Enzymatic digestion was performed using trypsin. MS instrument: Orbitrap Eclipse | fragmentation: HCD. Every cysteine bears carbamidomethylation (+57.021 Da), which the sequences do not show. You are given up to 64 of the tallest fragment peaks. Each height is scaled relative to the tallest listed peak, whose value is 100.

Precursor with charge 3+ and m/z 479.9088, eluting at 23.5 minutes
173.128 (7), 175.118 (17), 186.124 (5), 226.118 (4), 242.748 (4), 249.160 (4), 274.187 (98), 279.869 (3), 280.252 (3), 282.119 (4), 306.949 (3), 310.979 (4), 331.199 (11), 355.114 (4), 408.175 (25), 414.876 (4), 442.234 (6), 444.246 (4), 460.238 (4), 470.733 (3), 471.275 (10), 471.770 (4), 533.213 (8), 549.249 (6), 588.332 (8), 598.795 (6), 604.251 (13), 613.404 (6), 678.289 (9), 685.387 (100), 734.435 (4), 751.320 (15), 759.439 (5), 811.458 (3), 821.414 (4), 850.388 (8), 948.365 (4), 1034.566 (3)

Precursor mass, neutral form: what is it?
By the relation M = (m/z − 1.00728) × 3, M is 1436.705 Da.

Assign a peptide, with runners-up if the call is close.
RCSEAFVKEPSK (99%)

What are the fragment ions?
  331.199 y(3) +PSK
  460.238 y(4) +E
  588.332 y(5) +K
  1034.566 y(9)
  533.213 b(4)
  604.251 b(5) +A
  751.320 b(6) +F
  850.388 b(7) +V
  442.234 y(4)-H2O
  444.246 y(8)-H2O++

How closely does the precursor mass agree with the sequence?
The calculated value is m/z 479.9100, and the resulting error is -2.5 ppm.

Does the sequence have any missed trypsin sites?
2 found, after R1 and K8.